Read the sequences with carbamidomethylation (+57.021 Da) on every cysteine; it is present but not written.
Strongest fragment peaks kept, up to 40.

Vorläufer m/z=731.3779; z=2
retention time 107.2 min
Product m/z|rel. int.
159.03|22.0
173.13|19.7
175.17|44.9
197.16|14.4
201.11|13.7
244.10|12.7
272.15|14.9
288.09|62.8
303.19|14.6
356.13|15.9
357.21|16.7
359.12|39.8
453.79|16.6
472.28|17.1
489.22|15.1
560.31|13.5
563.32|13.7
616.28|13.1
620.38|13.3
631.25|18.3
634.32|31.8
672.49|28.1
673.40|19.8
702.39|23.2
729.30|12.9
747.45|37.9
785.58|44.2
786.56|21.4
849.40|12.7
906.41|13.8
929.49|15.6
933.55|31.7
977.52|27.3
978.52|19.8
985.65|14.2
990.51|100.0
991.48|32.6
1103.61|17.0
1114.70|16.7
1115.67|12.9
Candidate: DGDALGWIAFQLR
Confidence in the match: confident
Modifications: none
Chemical formula: C67H100N18O19
Monoisotopic mass: 1460.7412 Da
Error: +0.0 ppm
Explained intensity: 51%
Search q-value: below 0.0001
Order not shown by the fragments: D1-G2, F10-L12
Ion assignments:
mz,ion
159.03,imm W
173.13,b2
175.17,y1
288.09,b3
359.12,b4
472.28,b5
563.32,y4
616.28,y5-H2O
634.32,y5
747.45,y6
933.55,y7
990.51,y8
991.48,y8 iso1
1103.61,y9

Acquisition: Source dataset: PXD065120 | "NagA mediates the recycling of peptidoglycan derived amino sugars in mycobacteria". The biological material was derived from Mycolicibacterium smegmatis. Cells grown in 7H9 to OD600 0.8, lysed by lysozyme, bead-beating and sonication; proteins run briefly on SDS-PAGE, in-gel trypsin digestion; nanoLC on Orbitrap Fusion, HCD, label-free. The proteins had been digested by trypsin. MS/MS acquired on Orbitrap Fusion. Expect fragment mass errors of up to 0.5 m/z.